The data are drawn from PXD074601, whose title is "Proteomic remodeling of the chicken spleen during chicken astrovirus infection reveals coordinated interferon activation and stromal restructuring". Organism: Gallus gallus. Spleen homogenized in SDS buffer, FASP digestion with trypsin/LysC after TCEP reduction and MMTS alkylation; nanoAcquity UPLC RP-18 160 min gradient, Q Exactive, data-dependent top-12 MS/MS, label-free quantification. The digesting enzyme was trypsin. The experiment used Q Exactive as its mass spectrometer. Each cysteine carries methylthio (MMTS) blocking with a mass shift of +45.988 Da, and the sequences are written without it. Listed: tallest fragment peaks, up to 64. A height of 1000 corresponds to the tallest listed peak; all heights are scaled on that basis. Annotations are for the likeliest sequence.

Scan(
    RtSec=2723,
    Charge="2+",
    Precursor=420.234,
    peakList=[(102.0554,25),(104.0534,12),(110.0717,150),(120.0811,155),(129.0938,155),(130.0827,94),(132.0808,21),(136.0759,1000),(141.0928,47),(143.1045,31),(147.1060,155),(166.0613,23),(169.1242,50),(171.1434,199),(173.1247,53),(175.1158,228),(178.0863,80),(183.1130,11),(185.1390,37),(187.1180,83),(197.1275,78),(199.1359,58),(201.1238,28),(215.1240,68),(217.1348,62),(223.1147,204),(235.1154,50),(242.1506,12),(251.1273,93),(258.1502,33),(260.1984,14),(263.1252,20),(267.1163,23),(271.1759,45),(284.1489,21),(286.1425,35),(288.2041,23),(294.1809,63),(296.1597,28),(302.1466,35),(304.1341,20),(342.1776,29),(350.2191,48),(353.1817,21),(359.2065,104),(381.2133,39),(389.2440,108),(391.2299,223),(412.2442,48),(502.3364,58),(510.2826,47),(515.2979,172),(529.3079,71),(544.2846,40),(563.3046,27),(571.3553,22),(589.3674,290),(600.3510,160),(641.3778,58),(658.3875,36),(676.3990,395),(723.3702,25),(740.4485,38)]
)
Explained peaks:
175.1158  y1+
288.2041  y2+
389.2440  y3+
502.3364  y4+
589.3674  y5+
676.3990  y6+
271.1759  y2-NH3+
571.3553  y5-H2O+
658.3875  y6-H2O+
136.0759  Y immonium
Possible identities:
1. YSSLTIR (prob. 99%)
Modifications: none
Calculated monoisotopic mass: 838.4549 Da
Intensity explained: 39%
Organism: Gallus gallus
Neutral mass: 838.453 Da
Specificity: one end was not made by the enzyme